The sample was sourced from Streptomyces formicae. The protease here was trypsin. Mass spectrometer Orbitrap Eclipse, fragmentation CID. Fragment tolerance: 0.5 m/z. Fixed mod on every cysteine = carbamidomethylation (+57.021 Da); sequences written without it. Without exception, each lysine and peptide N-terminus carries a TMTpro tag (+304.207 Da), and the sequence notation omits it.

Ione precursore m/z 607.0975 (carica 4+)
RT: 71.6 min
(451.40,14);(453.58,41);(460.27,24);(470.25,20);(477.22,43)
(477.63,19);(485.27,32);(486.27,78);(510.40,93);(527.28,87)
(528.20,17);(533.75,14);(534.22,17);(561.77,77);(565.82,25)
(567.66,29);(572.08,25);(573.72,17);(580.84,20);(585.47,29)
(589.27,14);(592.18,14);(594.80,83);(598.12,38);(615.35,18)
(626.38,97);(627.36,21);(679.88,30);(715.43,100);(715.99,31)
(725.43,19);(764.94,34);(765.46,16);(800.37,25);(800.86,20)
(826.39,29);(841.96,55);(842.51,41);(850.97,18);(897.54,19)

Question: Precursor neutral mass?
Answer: With 1.00728 as the proton mass, (m/z − 1.00728) × 4 = 2424.361 Da.

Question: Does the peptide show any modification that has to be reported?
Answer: No.

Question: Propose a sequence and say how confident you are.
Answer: TKYEVEAVATVVGGHTR
Certainty: near certain

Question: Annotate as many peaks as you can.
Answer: 470.25 [y4], 527.28 [y5], 528.20 [y5+i], 534.22 [y11^2], 565.82 [b4^2], 615.35 [b5^2], 626.38 [y6], 627.36 [y6+i], 679.88 [b6^2], 715.43 [b7^2], 725.43 [y7], 764.94 [b8^2], 800.37 [b9^2], 826.39 [y8], 850.97 [b10^2], 897.54 [y9]

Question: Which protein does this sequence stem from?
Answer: TsaA-like domain-containing protein (KY5_7260, A0A291QL36), residues 2 to 18.